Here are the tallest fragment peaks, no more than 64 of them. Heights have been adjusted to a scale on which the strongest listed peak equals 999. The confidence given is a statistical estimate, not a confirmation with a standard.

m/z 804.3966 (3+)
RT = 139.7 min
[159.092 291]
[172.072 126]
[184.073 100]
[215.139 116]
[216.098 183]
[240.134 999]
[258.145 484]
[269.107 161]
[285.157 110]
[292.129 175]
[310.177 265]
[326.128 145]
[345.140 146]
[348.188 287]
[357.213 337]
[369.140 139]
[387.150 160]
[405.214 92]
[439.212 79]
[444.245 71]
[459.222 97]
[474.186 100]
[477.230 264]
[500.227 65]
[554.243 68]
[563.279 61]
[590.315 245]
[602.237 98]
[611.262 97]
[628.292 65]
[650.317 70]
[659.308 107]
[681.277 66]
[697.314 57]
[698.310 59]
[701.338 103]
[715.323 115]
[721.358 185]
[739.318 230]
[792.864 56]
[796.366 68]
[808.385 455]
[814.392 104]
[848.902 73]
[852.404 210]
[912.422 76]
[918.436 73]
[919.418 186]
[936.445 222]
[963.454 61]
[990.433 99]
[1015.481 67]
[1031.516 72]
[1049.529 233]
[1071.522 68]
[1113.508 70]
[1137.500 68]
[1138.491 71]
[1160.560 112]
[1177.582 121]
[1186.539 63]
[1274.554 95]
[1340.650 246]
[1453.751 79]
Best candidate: [+43.0058]-TIVSQEEQIYQLQSMLESNK - 0.90
Calculated monoisotopic mass: 2410.1686 Da; Share of listed intensity explained: 59%; Source protein: Fibrinogen gamma chain (fgg, A0A1S3RF10); Protein positions: 118-137; Organism: Salmo salar; Neutral mass: 2410.168 Da; Residues whose order the peaks leave open: T1-I2, Q5-I9, S18-K20
Peaks accounted for: 348.188 (y3 +SNK); 477.230 (y4 +E); 590.315 (y5 +L); 721.358 (y6 +M); 808.385 (y7 +S); 936.445 (y8 +Q); 1049.529 (y9 +L); 1177.582 (y10 +Q); 1340.650 (y11 +Y); 258.145 (b2 +[+43.0058]-TI); 357.213 (b3 +V); 444.245 (b4 +S); 1071.522 (b9); 459.222 (y4-H2O); 918.436 (y8-H2O); 919.418 (y8-NH3); 1031.516 (y9-H2O); 1160.560 (y10-NH3); 240.134 (b2-H2O); 216.098 (SQ internal); 292.129 (YQ internal); 345.140 (SQE internal); 369.140 (QEE-H2O internal); 387.150 (QEE internal); 405.214 (QIY internal); 474.186 (SQEE internal)

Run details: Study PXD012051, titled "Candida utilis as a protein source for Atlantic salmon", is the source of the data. The sample was obtained from Salmo salar. Plasma diluted to 40 µg protein, in-solution trypsin digestion, ZipTip C18 cleanup; nanoLC on 50 cm Acclaim PepMap C18 coupled to Q Exactive, DDA top-10 HCD, label-free MS1 quantification with MaxQuant. Proteolysis: trypsin. Tandem mass spectra were obtained on Q Exactive.